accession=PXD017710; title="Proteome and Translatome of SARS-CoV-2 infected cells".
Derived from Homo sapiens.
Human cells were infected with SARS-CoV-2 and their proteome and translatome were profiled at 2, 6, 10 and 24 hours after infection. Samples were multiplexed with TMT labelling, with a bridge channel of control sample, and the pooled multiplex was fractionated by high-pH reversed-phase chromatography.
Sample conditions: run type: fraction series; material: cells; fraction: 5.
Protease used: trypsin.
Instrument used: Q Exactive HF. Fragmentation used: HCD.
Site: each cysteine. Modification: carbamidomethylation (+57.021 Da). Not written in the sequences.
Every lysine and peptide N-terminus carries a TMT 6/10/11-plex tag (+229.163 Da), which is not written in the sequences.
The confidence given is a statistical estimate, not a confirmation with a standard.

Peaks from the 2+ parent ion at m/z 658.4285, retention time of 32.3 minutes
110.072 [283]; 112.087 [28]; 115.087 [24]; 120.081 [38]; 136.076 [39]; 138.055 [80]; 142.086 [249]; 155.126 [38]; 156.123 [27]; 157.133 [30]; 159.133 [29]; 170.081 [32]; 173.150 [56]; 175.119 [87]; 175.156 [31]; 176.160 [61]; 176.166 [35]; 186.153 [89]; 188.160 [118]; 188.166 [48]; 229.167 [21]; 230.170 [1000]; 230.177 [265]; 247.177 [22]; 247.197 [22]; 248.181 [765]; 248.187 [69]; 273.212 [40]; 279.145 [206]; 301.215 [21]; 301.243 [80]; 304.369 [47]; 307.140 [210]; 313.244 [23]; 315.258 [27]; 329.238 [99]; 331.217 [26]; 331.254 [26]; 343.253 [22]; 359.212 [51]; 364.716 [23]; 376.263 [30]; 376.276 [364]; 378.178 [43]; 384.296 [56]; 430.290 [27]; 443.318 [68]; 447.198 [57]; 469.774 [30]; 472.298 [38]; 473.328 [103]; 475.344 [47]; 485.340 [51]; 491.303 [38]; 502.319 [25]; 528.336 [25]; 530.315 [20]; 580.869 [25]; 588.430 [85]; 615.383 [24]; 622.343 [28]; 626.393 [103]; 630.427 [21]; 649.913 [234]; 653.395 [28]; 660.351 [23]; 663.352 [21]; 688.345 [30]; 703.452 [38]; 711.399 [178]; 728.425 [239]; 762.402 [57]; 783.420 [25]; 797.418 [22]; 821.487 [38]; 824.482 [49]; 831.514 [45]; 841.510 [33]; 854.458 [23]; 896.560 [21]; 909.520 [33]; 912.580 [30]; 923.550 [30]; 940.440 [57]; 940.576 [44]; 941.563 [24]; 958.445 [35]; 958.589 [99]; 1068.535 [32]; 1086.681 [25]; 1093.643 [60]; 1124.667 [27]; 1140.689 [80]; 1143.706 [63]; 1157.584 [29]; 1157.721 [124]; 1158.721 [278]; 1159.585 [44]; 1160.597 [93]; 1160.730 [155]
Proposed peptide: VRQDLVK, 0.99
Modified residues: only the fixed ones; Calculated mass: 1314.8389 Da; Precursor mass error: +2.7 ppm; Matched intensity: 33%; Bonds covered: 6 of 6; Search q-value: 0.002; Protein's organism: Homo sapiens; Neutral mass: 1314.842 Da; Residues the ladder does not order: none
Interpreted peaks:
112.087	immonium R-NH3
230.170	cleaved tag
301.243	a1
329.238	b1
364.716	b4^2
376.276	y1
475.344	y2
485.340	b2
588.430	y3
649.913	precursor-NH3^2
703.452	y4
711.399	b4-NH3
728.425	b4
824.482	b5-NH3
831.514	y5
841.510	b5
912.580	a6
923.550	b6-NH3
940.576	b6